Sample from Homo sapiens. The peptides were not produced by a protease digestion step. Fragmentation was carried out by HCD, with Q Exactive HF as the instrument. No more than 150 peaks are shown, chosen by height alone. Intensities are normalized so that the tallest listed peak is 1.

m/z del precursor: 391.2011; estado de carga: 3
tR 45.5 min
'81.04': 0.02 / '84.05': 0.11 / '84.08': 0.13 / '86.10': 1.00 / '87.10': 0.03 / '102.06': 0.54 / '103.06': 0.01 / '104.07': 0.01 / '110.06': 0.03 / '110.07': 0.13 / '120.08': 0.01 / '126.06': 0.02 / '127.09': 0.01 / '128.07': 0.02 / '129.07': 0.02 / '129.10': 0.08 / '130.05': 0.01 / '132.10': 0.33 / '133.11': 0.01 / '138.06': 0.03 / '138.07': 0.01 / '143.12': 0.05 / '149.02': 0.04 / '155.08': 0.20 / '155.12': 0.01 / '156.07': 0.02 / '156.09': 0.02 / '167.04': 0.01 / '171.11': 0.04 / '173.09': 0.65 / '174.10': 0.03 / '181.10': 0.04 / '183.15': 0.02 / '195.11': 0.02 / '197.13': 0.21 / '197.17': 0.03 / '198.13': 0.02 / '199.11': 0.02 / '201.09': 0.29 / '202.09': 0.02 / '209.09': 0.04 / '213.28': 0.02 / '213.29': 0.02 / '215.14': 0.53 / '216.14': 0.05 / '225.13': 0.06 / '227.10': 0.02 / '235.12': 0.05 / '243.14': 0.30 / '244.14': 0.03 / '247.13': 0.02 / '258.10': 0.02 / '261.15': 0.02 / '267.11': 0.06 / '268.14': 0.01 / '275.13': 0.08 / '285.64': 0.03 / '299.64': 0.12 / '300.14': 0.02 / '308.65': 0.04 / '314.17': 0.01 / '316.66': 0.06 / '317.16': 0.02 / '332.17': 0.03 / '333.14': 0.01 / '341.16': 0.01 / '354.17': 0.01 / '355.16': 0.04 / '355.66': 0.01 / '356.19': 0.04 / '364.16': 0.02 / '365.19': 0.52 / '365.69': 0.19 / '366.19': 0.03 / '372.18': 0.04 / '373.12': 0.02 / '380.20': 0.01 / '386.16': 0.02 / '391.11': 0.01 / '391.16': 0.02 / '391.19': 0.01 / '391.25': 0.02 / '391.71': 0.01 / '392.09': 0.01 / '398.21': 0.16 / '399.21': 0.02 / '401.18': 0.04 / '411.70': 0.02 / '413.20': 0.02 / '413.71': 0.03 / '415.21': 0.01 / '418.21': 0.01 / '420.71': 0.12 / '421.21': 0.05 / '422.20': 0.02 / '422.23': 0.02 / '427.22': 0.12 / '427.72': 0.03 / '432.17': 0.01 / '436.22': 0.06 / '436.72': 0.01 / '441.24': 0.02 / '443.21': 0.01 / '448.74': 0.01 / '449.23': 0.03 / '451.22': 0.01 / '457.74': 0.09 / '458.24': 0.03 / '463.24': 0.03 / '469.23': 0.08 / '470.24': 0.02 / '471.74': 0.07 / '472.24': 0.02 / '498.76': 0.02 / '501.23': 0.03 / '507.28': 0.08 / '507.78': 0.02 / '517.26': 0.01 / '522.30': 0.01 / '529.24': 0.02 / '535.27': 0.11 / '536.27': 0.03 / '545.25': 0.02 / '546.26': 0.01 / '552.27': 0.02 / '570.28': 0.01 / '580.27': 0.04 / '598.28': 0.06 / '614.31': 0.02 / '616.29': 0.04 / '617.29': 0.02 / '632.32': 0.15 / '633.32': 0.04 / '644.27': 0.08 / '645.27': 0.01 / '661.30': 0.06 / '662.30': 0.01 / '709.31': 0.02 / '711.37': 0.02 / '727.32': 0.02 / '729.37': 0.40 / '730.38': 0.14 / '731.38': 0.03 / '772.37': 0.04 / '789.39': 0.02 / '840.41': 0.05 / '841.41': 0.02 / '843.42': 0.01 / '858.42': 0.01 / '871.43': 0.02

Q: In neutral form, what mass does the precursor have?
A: Neutral mass: 1170.581 Da; formula: (m/z − 1.00728) × 3.

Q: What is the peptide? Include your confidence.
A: AEIEPPHHEL (confidence 99%)

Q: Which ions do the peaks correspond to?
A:
y1	132.10
y2	261.15
y3	398.21
y4	535.27
y4^2	268.14
y5	632.32
y5^2	316.66
y6	729.37
y6^2	365.19
y7	858.42
b2	201.09
b3	314.17
y2-H2O	243.14
y3-H2O	380.20
y4-H2O	517.26
y5-H2O	614.31
y6-H2O	711.37
y6-H2O^2	356.19
y7-H2O	840.41
y7-H2O^2	420.71
a2	173.09
int. PP	195.11
int. EP-CO	199.11
int. EP-H2O	209.09
int. EP	227.10
int. PH	235.12
int. HH-CO	247.13
int. HE	267.11
int. HH	275.13
int. PPH	332.17
int. EIE-H2O	354.17
int. EIE	372.18
int. EIEP	469.23
int. PHHE	501.23
int. PPHHE	598.28
immonium E-H2O	84.05
immonium L/I	86.10
immonium E	102.06
immonium H	110.07
immonium L/I+i	87.10
immonium E+i	103.06
y1+i	133.11
a2+i	174.10
b2+i	202.09
y2-H2O+i	244.14
y5^2+i	317.16
y6^2+i	365.69
y6^2+2i	366.19
y3+i	399.21
y7-H2O^2+i	421.21
int. EIEP+i	470.24
y4+i	536.27
y5+i	633.32
y6+i	730.38
y6+2i	731.38
y7-H2O+i	841.41
Further peaks fit a co-eluting peptide: REDQDKVAVL, 3+, precursor 391.55. Ions: b3 401.18, b4 529.24, b5 644.27, b6 772.37, b7 871.43